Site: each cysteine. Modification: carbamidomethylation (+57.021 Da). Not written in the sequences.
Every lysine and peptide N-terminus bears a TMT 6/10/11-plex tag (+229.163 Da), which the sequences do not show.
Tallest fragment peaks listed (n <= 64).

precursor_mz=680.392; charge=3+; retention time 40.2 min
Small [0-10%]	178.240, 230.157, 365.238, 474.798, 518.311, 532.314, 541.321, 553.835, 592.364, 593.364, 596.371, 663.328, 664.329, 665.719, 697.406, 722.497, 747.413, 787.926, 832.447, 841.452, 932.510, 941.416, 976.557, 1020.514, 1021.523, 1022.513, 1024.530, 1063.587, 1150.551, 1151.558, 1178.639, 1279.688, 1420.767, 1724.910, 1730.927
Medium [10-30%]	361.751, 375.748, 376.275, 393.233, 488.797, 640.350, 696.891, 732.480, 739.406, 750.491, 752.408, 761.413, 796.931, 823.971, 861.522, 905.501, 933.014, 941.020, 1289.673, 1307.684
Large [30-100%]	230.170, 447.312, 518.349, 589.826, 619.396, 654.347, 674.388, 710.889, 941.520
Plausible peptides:
#1 YKPESDELTAAK (prob. 0.99)
PTMs: only the fixed ones | Theoretical neutral mass: 2038.1555 Da | Explained intensity: 71% | Bonds covered: 10 of 11 | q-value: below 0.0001 | Protein: Protein disulfide-isomerase (P4HB, A0ABI7YP54) | Residues: 329-340 | Observed mass: 2038.154 Da | Order not fixed by the main ion series: P3-E4
Fragment matches: 230.17 (tag ion), 365.24 (a1), 375.75 (b2++), 376.28 (y1), 393.23 (b1), 447.31 (y2), 488.80 (b4++), 518.35 (y3), 532.31 (b5++), 589.83 (b6++), 619.40 (y4), 654.35 (b7++), 674.39 (p-H2O+++), 710.89 (b8++), 722.50 (a2), 732.48 (y5), 750.49 (b2), 752.41 (b9-H2O++), 761.41 (b9++), 787.93 (b10-H2O++), 796.93 (b10++), 823.97 (y11++), 832.45 (b11++), 861.52 (y6), 976.56 (y7), 1063.59 (y8), 1178.64 (b6), 1279.69 (a7), 1289.67 (y10), 1307.68 (b7), 1420.77 (b8)

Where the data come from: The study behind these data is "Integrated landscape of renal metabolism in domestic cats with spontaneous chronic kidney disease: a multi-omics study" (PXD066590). The sample comes from Felis catus. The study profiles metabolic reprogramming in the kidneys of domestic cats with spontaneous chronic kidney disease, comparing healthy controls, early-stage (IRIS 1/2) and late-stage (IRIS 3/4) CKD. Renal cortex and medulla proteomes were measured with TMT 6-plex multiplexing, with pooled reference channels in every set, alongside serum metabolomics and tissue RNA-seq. Sample conditions: material: kidney medulla. For digestion, trypsin was used. Data acquired on Orbitrap Fusion Lumos.